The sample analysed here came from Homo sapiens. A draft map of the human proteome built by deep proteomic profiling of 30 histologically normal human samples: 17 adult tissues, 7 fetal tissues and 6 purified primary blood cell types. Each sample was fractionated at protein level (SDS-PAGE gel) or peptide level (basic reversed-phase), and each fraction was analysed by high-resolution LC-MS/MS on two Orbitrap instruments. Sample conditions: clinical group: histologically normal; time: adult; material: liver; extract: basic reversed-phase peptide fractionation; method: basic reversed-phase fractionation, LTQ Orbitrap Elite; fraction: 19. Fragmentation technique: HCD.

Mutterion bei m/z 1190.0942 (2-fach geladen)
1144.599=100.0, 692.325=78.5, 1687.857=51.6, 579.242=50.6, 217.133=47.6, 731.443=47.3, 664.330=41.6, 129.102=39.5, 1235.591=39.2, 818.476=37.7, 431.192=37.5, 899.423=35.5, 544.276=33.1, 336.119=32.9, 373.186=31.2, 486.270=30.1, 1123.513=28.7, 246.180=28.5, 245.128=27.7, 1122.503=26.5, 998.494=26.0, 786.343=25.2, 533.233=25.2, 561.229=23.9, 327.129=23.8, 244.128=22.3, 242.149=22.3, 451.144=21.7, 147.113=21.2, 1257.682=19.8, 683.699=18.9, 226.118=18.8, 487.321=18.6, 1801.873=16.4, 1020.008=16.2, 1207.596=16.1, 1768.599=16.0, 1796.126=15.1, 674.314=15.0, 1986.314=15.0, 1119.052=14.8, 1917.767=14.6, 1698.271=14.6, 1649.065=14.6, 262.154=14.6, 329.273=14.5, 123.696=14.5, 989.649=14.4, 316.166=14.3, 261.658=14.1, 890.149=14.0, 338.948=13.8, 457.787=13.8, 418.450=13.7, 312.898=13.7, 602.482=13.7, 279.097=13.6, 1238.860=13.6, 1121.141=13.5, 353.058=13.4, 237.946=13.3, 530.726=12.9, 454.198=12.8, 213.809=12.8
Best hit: KDYGDLPFADIPNDSPFQIVK [99%]
Chemical formula: C110H163N25O34
Monoisotopic mass: 2378.1794 Da
Mass error: -2.3 ppm
Source protein: Arginase-1 (ARG1, P05089)
Organism: Homo sapiens
Assignments: 129.10 -> y1-H2O, 147.11 -> y1, 226.12 -> b2-H2O, 244.13 -> b2, 246.18 -> y2, 316.17 -> internal PFA, 327.13 -> internal PND, 336.12 -> internal DYG, 373.19 -> internal PFQ, 431.19 -> internal PFAD, 451.14 -> internal DYGD, 486.27 -> internal PFQI, 487.32 -> y4, 544.28 -> internal PFADI, 561.23 -> b5-H2O, 579.24 -> b5, 664.33 -> a6, 674.31 -> b6-H2O, 692.33 -> b6, 731.44 -> y6, 818.48 -> y7, 1122.50 -> b10, 1123.51 -> b10 isotope, 1144.60 -> y10, 1207.60 -> a11, 1235.59 -> b11, 1257.68 -> y11, 1687.86 -> y15